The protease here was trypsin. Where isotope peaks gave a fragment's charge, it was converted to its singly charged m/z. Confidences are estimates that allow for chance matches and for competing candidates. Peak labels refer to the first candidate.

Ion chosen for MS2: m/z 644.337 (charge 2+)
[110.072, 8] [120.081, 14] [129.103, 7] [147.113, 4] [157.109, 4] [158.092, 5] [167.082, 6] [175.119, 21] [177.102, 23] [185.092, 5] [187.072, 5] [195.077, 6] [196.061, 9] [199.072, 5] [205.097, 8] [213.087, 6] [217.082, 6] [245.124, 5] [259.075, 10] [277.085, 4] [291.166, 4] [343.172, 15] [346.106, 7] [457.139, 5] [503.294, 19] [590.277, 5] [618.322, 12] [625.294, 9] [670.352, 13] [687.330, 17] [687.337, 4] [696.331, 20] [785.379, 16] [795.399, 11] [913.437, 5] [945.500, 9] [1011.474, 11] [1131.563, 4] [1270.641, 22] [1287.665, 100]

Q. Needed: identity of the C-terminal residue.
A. That is arginine (R).

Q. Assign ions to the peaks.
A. [(1287.665, "p"), (175.119, "y1"), (503.294, "y4"), (785.379, "b7"), (343.172, "b3"), (670.352, "b6"), (618.322, "y5"), (945.500, "y8"), (913.437, "b8"), (245.124, "y2-17"), (158.092, "y1-17"), (157.109, "y1-18"), (1131.563, "y10")]

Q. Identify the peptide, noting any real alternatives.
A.
* RADVLDDQLSR | 99%

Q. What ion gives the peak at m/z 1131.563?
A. m/z 1131.563 is y10: the last 10 residues (ADVLDDQLSR), charge 1+.

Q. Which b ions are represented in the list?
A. b3, b6, b7 and b8.

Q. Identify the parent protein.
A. SFRICE_012202 (SFRICE_012202, A0A2H1VDD1, Spodoptera frugiperda), residues 1000 to 1010 (other genes whose proteins hold it: 1).